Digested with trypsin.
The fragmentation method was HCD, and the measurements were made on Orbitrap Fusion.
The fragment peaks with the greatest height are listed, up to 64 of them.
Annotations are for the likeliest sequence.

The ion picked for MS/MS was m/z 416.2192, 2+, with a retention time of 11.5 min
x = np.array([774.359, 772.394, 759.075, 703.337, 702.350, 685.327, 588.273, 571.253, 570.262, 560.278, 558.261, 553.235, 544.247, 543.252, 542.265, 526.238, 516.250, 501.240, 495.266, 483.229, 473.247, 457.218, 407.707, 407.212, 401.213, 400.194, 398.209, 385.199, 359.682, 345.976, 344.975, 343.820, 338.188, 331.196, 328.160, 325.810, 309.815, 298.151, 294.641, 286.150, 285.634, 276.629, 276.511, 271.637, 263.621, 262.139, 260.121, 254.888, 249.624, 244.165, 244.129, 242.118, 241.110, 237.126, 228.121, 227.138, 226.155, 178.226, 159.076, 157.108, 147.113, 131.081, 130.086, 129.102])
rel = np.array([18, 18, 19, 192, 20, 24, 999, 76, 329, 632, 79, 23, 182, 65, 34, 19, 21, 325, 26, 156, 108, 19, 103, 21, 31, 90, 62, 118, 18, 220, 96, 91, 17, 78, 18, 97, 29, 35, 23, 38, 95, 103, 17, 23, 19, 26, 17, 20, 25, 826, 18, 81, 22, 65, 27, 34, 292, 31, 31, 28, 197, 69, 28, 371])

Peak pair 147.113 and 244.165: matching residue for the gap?
It works out to 97.052, which fits proline (P) (residue mass 97.053).

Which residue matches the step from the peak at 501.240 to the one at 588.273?
The two peaks differ by 87.033; this matches serine (S), residue mass 87.032.

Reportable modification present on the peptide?
None to report.

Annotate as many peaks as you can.
- y1, 147.113
- y2, 244.165
- y3, 331.196
- b2, 286.150
- b3, 400.194
- b4, 501.240
- b5, 588.273
- b5++, 294.641
- b6, 685.327
- y1-H2O, 129.102
- y1-NH3, 130.086
- y2-H2O, 226.155
- y2-NH3, 227.138
- b4-H2O, 483.229
- b4-H2O++, 242.118
- b5-H2O, 570.262
- b5-NH3, 571.253
- b5-H2O++, 285.634
- a4, 473.247
- a5, 560.278
- parent-H2O++, 407.212
- parent-NH3++, 407.707

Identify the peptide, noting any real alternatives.
1. RENTSPK: probable, 95%